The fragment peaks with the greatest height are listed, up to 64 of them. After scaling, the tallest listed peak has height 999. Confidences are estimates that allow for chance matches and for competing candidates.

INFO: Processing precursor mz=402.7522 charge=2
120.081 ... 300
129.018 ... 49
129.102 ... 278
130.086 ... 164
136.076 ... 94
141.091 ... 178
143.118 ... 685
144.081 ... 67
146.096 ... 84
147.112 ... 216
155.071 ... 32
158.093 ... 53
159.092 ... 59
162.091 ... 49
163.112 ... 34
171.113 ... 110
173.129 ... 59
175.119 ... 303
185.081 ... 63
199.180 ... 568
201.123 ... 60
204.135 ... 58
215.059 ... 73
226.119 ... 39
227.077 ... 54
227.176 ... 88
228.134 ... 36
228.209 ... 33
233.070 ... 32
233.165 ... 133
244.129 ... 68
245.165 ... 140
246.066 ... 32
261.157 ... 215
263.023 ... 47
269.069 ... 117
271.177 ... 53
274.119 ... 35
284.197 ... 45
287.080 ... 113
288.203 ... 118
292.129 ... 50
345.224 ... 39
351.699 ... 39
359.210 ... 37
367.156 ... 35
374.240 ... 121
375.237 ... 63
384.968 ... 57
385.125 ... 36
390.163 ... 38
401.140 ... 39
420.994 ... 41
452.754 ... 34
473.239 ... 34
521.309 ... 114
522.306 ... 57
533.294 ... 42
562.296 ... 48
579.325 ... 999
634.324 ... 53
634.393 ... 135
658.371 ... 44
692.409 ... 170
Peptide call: GILFLNK
Confidence: 95%
Modified residues: none | Elemental formula: C39H65N9O9 | Precursor mass error: -0.8 ppm | Intensity explained: 33% | Observed mass: 803.490 Da
Explained peaks:
120.081 ... 300 F immonium
129.018 ... 49 none
129.102 ... 278 y1-H2O
130.086 ... 164 y1-NH3
136.076 ... 94 none
141.091 ... 178 none
143.118 ... 685 a2
144.081 ... 67 none
146.096 ... 84 none
147.112 ... 216 y1
155.071 ... 32 none
158.093 ... 53 none
159.092 ... 59 none
162.091 ... 49 none
163.112 ... 34 none
171.113 ... 110 b2
173.129 ... 59 none
175.119 ... 303 none
185.081 ... 63 none
199.180 ... 568 none
201.123 ... 60 none
204.135 ... 58 none
215.059 ... 73 none
226.119 ... 39 none
227.077 ... 54 none
227.176 ... 88 none
228.134 ... 36 none
228.209 ... 33 none
233.070 ... 32 none
233.165 ... 133 none
244.129 ... 68 y2-NH3
245.165 ... 140 none
246.066 ... 32 none
261.157 ... 215 y2
263.023 ... 47 none
269.069 ... 117 none
271.177 ... 53 none
274.119 ... 35 none
284.197 ... 45 b3
287.080 ... 113 none
288.203 ... 118 none
292.129 ... 50 none
345.224 ... 39 none
351.699 ... 39 none
359.210 ... 37 none
367.156 ... 35 none
374.240 ... 121 y3
375.237 ... 63 none
384.968 ... 57 none
385.125 ... 36 none
390.163 ... 38 none
401.140 ... 39 none
420.994 ... 41 none
452.754 ... 34 none
473.239 ... 34 none
521.309 ... 114 y4
522.306 ... 57 none
533.294 ... 42 none
562.296 ... 48 none
579.325 ... 999 none
634.324 ... 53 none
634.393 ... 135 y5
658.371 ... 44 none
692.409 ... 170 none

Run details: Sample: Homo sapiens. Protease for the digest: trypsin. Recorded with HCD fragmentation (instrument: Q Exactive HF).